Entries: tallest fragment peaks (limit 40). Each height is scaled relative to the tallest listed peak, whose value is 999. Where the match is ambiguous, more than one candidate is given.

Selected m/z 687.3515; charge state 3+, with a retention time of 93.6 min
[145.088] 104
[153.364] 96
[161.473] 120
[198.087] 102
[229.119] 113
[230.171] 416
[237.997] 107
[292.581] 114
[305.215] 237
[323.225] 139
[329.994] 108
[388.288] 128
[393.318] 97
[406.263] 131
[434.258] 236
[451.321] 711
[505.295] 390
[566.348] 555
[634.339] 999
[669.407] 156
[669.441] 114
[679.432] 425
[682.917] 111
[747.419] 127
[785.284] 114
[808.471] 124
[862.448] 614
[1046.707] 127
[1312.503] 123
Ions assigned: int. LD = 229.119, whole tag = 305.215, a1 = 406.263, b1 = 434.258, y1 = 451.321, b2 = 505.295, y2 = 566.348, b3 = 634.339, y3 = 679.432, b4 = 747.419, y4 = 808.471, b5 = 862.448
Top hit: [+304.2071]-EAELDM[+15.9949]NEELDK[+304.2071] (99%)
PTMs: a TMTpro tag on the N-terminus, oxidation on M6 and a TMTpro tag on K12
Mass error: +2.4 ppm
Share of listed intensity explained: 67%
Backbone bonds with an ion: 9 of 11
Neutral mass: 2059.033 Da
Residues whose order the peaks leave open: M6-E8

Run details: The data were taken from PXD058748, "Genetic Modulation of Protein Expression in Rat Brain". Sample origin: Rattus norvegicus. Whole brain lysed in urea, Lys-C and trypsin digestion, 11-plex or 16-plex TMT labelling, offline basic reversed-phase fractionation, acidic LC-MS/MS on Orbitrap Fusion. Experimental condition: material: whole brain. The proteins had been digested by trypsin. Instrument: Orbitrap Fusion, HCD.